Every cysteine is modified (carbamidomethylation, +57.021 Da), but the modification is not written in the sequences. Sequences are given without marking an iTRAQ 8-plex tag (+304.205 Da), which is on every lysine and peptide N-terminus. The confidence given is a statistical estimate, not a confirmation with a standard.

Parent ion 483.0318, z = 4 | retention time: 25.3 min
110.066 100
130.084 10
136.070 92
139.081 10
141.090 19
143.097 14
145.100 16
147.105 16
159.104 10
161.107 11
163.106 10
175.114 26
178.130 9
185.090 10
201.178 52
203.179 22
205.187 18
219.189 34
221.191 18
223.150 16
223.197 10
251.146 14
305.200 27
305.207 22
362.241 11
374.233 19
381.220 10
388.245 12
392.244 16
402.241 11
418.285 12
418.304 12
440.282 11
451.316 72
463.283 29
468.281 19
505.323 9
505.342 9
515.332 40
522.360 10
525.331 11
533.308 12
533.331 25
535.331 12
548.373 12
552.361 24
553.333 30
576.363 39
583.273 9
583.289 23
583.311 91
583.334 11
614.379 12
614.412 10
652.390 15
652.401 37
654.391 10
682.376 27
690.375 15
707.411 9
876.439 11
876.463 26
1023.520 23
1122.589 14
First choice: SALMTTAYTAYK
Assignment confidence: 0.90
Mods: only the fixed ones
Monoisotopic mass: 1928.0539 Da
Precursor error: +22.9 ppm
Bond coverage: 6 of 11
Order taken from the database: T5-A10
Ion assignments:
- 392.244: b1
- 451.316: y1
- 463.283: b2
- 548.373: a3
- 576.363: b3
- 614.379: y2
- 707.411: b4

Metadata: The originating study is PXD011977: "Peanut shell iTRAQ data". The material is from Arachis hypogaea. Conditions of this sample: run type: fraction series; material: shell; extract: high-pH reversed-phase peptide fraction; itraq channels: mixed treatment conditions. The digest was prepared with trypsin. Instrument: TripleTOF 5600.